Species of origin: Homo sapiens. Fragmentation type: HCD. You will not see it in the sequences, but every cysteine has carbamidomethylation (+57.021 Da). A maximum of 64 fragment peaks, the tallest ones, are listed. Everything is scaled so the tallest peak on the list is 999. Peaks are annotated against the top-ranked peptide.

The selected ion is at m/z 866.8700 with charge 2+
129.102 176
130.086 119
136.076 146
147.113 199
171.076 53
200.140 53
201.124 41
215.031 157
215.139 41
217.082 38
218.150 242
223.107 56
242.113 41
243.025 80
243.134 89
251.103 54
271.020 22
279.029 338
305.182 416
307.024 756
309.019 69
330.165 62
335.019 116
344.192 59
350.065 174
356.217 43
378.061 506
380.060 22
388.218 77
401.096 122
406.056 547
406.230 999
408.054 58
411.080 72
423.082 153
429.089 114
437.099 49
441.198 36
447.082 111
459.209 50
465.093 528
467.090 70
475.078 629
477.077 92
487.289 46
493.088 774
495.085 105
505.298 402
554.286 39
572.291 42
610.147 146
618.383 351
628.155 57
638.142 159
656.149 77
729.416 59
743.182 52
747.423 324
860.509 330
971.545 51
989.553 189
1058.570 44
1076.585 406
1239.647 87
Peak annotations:
- immonium Y, 136.076
Rank 1: [Carbamyl]-MCASYSELELVTSAE (prob. 60%) / none of these (prob. 40%)